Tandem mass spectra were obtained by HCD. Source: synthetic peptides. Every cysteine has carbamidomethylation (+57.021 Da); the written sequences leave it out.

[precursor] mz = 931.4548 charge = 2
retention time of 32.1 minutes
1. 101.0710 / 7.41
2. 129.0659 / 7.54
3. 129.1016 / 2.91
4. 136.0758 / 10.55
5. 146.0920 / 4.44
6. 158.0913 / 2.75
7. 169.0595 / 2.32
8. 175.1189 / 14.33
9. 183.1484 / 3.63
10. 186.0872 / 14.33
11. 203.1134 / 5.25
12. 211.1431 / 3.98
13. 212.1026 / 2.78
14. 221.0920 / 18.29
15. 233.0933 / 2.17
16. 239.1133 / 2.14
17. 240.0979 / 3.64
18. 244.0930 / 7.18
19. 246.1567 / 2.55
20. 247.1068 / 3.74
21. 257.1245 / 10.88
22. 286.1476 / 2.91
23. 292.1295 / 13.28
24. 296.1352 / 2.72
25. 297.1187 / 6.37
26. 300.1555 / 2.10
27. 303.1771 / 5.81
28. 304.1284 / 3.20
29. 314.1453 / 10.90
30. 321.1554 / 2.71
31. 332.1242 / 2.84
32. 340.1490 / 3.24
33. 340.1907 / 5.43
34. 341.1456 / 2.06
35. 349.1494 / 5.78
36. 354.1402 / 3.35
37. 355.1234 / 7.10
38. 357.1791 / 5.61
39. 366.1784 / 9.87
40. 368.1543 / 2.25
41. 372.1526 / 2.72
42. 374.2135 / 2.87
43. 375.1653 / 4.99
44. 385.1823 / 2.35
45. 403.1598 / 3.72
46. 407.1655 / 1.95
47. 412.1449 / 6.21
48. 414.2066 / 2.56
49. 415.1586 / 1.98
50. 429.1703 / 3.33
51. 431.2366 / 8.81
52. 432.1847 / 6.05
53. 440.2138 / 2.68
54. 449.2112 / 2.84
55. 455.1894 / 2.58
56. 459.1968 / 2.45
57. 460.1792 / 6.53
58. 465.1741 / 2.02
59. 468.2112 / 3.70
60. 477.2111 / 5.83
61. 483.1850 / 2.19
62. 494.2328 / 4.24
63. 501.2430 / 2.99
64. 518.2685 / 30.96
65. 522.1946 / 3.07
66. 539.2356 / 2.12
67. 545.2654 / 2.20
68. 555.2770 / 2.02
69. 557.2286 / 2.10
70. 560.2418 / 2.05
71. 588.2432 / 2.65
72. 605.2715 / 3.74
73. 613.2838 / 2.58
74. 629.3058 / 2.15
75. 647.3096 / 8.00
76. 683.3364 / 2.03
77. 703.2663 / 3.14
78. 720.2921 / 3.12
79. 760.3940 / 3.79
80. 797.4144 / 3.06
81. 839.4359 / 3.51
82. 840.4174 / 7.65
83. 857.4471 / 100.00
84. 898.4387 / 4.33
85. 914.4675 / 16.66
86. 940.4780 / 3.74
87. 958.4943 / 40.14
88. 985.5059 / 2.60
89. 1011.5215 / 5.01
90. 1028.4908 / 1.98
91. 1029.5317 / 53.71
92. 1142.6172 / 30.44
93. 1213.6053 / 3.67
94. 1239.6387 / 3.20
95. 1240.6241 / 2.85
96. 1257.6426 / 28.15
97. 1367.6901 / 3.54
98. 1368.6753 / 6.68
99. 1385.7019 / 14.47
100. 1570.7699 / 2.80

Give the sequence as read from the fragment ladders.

Given a precursor m/z of 931.4548 and a charge of 2+, the neutral mass equals 1860.895 Da.

From the C-terminus, the y series, with water plus one proton (19.018) as its origin:
y1 175.1189: +156.1011 = R
y2 246.1567: +71.0378 = A
y3 303.1771: +57.0204 = G
y4 374.2135: +71.0364 = A
y5 431.2366: +57.0231 = G
y6 518.2685: +87.0319 = S
y7 647.3096: +129.0411 = E
y8 760.3940: +113.0844 = L/I
y9 857.4471: +97.0531 = P
y10 958.4943: +101.0472 = T
y11 1029.5317: +71.0374 = A
y12 1142.6172: +113.0855 = L/I
y13 1257.6426: +115.0254 = D
y14 1385.7019: +128.0593 = Q
y16 1570.7699: +185.0680 = a gap that fits A + N, or G + Q (order open)
Final y -> MH+: 291.13 = a gap that fits Q + Y (order open)

b ladder, read from the N-terminal end, beginning with a proton (1.007):
b2 221.0920: +220.0847 = a gap that fits G + Y (order open)
b3 292.1295: +71.0375 = A
b4 349.1494: +57.0199 = G
b5 477.2111: +128.0617 = Q
b6 605.2715: +128.0604 = Q
b7 720.2921: +115.0206 = D

Sequence with mass gaps: <220.0847>AGQQDLATPLESGAGAR. L stands for leucine or isoleucine, which have the same mass.

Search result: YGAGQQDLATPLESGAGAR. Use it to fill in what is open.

220.0847 = YG (calculated 220.085)
Total: 1860.897 Da calculated, 1860.895 Da from the precursor.

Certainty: 0.99
Labelled peaks: 101.0710: imm(Q), 129.0659: int GA, 136.0758: imm(Y), 158.0913: y1-NH3, 175.1189: y1, 183.1484: int PL-CO, 186.0872: int GQ, 211.1431: int PL, 221.0920: b2, 244.0930: int QD, 246.1567: y2, 257.1245: int QQ, 286.1476: y3-NH3, 292.1295: b3, 300.1555: int DLA, 303.1771: y3, 314.1453: int GQQ, 321.1554: a4, 349.1494: b4, 357.1791: int QDL, 372.1526: int QQD, 374.2135: y4, 385.1823: int AGQQ, 414.2066: y5-NH3, 429.1703: int GQQD, 431.2366: y5, 449.2112: a5, 459.1968: b5-H2O, 460.1792: b5-NH3, 477.2111: b5, 501.2430: y6-NH3, 518.2685: y6, 555.2770: int PLESGA, 588.2432: b6-NH3, 605.2715: b6, 629.3058: y7-H2O, 647.3096: y7, 703.2663: b7-NH3, 720.2921: b7, 760.3940: y8, 839.4359: y9-H2O, 840.4174: y9-NH3, 857.4471: y9, 940.4780: y10-H2O, 958.4943: y10, 1011.5215: y11-H2O, 1029.5317: y11, 1142.6172: y12, 1239.6387: y13-H2O, 1240.6241: y13-NH3, 1257.6426: y13, 1367.6901: y14-H2O, 1368.6753: y14-NH3, 1385.7019: y14, 1570.7699: y16